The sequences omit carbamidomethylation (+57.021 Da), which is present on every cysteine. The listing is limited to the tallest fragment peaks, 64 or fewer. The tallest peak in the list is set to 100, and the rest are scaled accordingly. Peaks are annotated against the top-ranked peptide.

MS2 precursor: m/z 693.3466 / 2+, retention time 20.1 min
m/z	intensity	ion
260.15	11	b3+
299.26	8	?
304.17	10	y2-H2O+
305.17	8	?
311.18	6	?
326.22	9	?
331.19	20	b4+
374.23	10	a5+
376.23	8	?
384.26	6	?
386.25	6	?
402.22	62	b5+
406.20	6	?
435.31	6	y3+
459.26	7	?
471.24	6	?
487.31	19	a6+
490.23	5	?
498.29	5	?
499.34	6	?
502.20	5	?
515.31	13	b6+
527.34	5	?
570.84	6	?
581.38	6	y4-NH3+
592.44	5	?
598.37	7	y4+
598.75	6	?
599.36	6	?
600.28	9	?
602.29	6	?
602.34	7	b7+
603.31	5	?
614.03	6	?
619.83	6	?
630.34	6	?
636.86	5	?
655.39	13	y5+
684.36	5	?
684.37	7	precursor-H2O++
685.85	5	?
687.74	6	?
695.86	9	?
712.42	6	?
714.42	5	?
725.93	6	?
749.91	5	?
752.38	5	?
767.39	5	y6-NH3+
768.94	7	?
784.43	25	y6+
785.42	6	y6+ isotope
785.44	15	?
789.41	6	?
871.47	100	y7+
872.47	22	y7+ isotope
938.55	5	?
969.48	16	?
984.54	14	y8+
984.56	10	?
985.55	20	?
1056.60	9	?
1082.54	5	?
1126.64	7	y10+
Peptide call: GMAAAISEGYLFR (0.99)
Modifications: none | Explained intensity: 55% | Bond coverage: 8 of 12 | Protein match: Uncharacterized protein YJL132W (YJL132W, P47014) | Protein positions: 223-235 | Taxon: Saccharomyces cerevisiae | Precursor neutral mass: 1384.679 Da

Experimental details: Derived from Saccharomyces cerevisiae. Sample details: strain: BY4741; material: isolated vacuoles; genotype: vps35 deletion; time: stationary phase. The proteins were cleaved with trypsin. Low-resolution MS/MS; allow 0.5 m/z on fragment masses.